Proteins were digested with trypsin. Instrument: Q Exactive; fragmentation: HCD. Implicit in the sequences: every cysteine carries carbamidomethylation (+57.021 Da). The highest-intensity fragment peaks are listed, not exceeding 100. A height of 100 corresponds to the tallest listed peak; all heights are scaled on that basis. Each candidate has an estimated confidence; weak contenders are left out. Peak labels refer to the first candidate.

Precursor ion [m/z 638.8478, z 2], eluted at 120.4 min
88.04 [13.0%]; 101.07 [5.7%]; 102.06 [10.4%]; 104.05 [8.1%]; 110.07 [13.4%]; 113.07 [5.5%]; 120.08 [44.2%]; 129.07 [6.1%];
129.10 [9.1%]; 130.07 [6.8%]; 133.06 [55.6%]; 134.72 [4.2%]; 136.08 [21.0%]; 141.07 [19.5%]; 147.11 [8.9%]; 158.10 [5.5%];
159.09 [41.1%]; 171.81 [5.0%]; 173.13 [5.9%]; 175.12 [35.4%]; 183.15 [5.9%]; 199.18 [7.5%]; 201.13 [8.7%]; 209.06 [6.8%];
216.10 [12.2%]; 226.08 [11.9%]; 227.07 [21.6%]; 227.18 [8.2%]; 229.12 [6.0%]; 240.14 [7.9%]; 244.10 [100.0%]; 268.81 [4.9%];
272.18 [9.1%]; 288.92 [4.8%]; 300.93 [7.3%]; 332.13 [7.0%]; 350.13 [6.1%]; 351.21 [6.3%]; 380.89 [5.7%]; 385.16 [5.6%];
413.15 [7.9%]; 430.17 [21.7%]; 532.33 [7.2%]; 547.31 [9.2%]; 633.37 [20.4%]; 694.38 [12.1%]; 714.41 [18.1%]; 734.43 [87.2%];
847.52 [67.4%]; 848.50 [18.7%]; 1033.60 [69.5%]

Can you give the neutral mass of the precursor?
From (m/z − 1.00728) × 2 we get 1275.681 Da.

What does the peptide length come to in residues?
It contains 10 residues.

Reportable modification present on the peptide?
None.

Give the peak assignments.
175.12 y1, 532.33 y4, 734.43 y6, 847.52 y7, 1033.60 y8, 244.10 b2, 430.17 b3, 158.10 y1-NH3, 226.08 b2-H2O, 227.07 b2-NH3, 413.15 b3-NH3, 88.04 a1, 216.10 a2, 199.18 internal LL-CO, 227.18 internal LL, 101.07 immonium Q, 104.05 immonium M, 159.09 immonium W

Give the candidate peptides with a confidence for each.
DQWLTTMLLR [99%]

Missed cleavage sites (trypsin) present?
Count: 0.

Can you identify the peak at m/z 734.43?
The ion at m/z 734.43 is y6, corresponding to the last 6 residues (TTMLLR), charge 1+.

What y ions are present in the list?
y1, y4, y6, y7 and y8.